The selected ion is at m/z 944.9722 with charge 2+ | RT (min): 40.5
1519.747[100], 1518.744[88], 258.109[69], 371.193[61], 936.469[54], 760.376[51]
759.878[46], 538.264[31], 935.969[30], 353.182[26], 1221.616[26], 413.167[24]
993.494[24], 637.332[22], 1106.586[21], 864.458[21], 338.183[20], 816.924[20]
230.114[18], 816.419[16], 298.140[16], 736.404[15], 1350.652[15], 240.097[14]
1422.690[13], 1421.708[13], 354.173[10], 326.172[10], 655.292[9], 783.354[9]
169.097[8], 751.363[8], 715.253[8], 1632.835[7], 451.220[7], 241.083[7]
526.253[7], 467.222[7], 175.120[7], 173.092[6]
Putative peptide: QELPAEDLEQVVAEYR
Probability: 0.99
Competing matches: -
PTMs: none | Precursor error: +4.5 ppm | Explained intensity: 93% | Specificity: one end was not made by the enzyme
Marked peaks: [(169.097, "PA internal"), (175.120, "y1"), (230.114, "a2"), (240.097, "b2-H2O"), (241.083, "b2-NH3"), (258.109, "b2"), (298.140, "PAE internal"), (338.183, "y2"), (353.182, "b3-H2O"), (371.193, "b3"), (413.167, "PAED internal"), (451.220, "b4-NH3"), (467.222, "y3"), (526.253, "PAEDL internal"), (538.264, "y4"), (637.332, "y5"), (655.292, "PAEDLE internal"), (736.404, "y6"), (751.363, "y13-NH3 2+"), (759.878, "y13 2+"), (760.376, "y13 2+ M+1"), (783.354, "b7"), (816.419, "y14 2+"), (816.924, "y14 2+ M+1"), (864.458, "y7"), (935.969, "p-H2O 2+"), (936.469, "p-H2O 2+ M+1"), (993.494, "y8"), (1106.586, "y9"), (1221.616, "y10"), (1350.652, "y11"), (1518.744, "y13"), (1519.747, "y13 M+1")]

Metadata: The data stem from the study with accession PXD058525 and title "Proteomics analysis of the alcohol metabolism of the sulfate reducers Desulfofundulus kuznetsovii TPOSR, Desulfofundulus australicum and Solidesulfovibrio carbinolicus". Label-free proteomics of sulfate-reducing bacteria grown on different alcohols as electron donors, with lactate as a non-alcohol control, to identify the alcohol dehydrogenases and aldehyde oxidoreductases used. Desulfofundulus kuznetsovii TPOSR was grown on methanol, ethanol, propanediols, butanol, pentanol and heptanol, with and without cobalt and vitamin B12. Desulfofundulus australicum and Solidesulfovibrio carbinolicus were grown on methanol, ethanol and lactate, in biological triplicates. Sample details: organism: Desulfofundulus kuznetsovii; strain: TPOSR; material: cells; genotype: wild type; treatment: electron donor: butanol; dose: 5 mM; medium: sulfate basal medium with cobalt and vitamin B12; time: mid-exponential phase; setting: 55 °C. For digestion, trypsin was used. The instrument was Orbitrap Exploris 480, and the fragmentation method was HCD.